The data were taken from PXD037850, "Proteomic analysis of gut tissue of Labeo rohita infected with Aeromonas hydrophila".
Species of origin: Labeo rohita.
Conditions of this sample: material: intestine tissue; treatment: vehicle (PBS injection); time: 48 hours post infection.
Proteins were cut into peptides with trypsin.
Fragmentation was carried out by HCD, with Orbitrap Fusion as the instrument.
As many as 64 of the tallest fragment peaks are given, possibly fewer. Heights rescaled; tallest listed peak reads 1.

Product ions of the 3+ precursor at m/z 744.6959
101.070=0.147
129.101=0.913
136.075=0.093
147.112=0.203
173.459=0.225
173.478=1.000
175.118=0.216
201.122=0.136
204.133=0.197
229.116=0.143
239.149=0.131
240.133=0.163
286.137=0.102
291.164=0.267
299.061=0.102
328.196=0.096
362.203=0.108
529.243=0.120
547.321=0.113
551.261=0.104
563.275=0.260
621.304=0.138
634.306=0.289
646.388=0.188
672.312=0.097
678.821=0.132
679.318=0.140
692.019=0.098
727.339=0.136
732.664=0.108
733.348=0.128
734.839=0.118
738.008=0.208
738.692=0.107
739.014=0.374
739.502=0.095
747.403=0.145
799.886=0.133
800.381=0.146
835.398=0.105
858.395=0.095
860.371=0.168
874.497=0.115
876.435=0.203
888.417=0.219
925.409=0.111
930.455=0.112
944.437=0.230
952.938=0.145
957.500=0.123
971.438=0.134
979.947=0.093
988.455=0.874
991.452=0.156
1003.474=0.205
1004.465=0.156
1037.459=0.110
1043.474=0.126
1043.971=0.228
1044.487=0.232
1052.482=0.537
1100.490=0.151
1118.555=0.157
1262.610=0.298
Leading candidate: KQAEAERDELADELASNASGK
ID confidence: 99%
PTMs: none; Theoretical neutral mass: 2231.0666 Da; Share of listed intensity explained: 59%; Backbone bonds with an ion: 14 of 20; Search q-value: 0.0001; From protein: Myosin-11-like isoform X1 (ROHU_015601, A0A498NNZ3); Protein's organism: Labeo rohita
Fragment ions: {"y1": 147.11, "y2": 204.13, "y3": 291.16, "y4": 362.20, "y6": 563.28, "y7": 634.31, "y8": 747.40, "y9": 876.44, "y10": 991.45, "y17²⁺": 888.42, "y18²⁺": 952.94, "y19²⁺": 988.46, "y20²⁺": 1052.48, "b3": 328.20, "b9²⁺": 529.24, "b11²⁺": 621.30, "b12²⁺": 678.82, "b14²⁺": 799.89, "b15²⁺": 835.40, "b18²⁺": 971.44, "b20²⁺": 1043.47, "y1-H2O": 129.10, "y11-H2O": 1044.49, "y18-NH3²⁺": 944.44, "y19-NH3²⁺": 979.95, "y20-NH3²⁺": 1043.97, "b2-H2O": 239.15, "b2-NH3": 240.13, "precursor-H2O³⁺": 738.69, "precursor-NH3³⁺": 739.01, "immonium Q": 101.07, "b12²⁺ iso1": 679.32, "b14²⁺ iso1": 800.38}